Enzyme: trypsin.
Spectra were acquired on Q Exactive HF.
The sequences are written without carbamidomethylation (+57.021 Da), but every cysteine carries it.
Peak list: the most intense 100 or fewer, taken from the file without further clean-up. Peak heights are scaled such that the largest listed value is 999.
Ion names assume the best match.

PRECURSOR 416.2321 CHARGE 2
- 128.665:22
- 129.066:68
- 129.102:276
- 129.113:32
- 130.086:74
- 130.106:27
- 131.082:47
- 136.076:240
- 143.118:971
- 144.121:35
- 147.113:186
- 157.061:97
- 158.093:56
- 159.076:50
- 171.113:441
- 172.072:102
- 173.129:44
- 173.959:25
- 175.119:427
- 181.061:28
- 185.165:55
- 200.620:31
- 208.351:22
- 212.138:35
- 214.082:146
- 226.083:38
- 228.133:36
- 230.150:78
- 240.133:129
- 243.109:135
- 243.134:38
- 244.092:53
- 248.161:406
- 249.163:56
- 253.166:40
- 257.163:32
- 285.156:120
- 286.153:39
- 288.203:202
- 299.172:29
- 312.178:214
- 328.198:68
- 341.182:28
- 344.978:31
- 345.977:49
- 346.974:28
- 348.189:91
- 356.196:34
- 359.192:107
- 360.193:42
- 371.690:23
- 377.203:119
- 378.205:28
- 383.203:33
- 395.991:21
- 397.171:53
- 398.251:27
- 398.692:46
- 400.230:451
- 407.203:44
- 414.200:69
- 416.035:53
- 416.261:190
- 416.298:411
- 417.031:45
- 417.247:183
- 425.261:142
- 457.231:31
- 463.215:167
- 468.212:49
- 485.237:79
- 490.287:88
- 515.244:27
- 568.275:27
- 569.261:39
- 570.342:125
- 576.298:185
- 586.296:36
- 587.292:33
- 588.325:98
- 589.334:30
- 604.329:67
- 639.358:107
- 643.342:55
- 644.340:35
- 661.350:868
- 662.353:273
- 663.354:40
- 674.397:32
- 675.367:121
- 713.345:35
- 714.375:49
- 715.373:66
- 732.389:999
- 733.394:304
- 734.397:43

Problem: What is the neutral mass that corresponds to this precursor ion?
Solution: 830.450 Da, obtained as 2 × (m/z − 1.00728).

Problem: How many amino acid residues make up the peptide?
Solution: 8 residues in total.

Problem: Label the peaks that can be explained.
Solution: y1 147.11, y2 248.16, y3 377.20, y4 490.29, y5 604.33, y6 661.35, y7 732.39, b2 171.11, b3 228.13, y1-H2O 129.10, y1-NH3 130.09, y2-H2O 230.15, y3-H2O 359.19, y6-H2O 643.34, y7-H2O 714.38, a2 143.12, int(AG) 129.07, int(GN) 172.07, int(AGN) 243.11, int(LE) 243.13, int(GNL) 285.16, int(GNLE) 414.20, y1-H2O M+1 130.11, a2 M+1 144.12, y2 M+1 249.16, y3-H2O M+1 360.19, y3 M+1 378.21, y6-H2O M+1 644.34, y6 M+1 662.35, y6 M+2 663.35, y7 M+1 733.39, y7 M+2 734.40

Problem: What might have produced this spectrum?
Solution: VAGNLETK, very strong

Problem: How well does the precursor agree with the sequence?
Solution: The error is -0.2 ppm, given a calculated m/z of 416.2322.

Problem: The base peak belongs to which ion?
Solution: That peak, m/z 732.389, is y7: the last 7 residues (AGNLETK), charge 1+.

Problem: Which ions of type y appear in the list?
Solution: y1, y2, y3, y4, y5, y6 and y7.